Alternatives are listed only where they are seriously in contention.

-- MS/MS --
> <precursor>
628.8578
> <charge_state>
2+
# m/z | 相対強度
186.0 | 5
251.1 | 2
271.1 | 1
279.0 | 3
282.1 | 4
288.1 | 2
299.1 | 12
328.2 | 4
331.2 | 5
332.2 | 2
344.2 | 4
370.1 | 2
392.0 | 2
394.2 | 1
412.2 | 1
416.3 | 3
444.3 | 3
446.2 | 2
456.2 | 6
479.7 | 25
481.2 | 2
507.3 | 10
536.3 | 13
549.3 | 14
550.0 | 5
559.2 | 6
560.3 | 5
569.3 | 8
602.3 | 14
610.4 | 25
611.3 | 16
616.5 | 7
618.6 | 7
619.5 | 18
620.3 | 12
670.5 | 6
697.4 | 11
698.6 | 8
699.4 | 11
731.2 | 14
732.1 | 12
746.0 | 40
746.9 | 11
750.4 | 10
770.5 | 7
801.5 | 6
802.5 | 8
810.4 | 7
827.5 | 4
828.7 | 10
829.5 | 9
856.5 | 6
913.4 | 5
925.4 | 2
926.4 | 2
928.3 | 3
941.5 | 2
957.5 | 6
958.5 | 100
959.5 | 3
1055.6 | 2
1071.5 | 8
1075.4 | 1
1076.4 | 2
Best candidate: GQIPQILYYR[Label:13C(6)]
Probability: 0.99
PTMs: a heavy SILAC label on R10
Elemental formula: C53[13C]6H91N15O15
Calculated monoisotopic mass: 1255.7020 Da
Precursor error: -0.8 ppm
Explained intensity: 38%
Backbone bonds with an ion: 5 of 9
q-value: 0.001
Protein: E3 ubiquitin-protein ligase MYCBP2 (MYCBP2, O75592)
Protein positions: 1875-1884
Species: Homo sapiens
Neutral mass: 1255.701 Da
Order not fixed by the main ion series: G1-Q2, P4-L7
Fragment annotation: b2 = 186.0; a3 = 271.1; b3-NH3 = 282.1; b3 = 299.1; y2 = 344.2; y7²⁺ = 479.7; y3 = 507.3; y8²⁺ = 536.3; y4-H2O = 602.3; b7 = 750.4; b8 = 913.4; y7 = 958.5; y7 M+1 = 959.5; y8 = 1071.5; b9 = 1076.4

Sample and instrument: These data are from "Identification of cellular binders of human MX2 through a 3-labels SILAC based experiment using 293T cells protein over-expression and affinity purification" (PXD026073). The sample originates from Homo sapiens. Sample conditions: strain: 293T; material: cell lysate; extract: streptavidin affinity purification. The digestion used trypsin. The mass spectrometer was LTQ Orbitrap Velos. Fragments were measured at unit resolution, so match them within 0.5 m/z.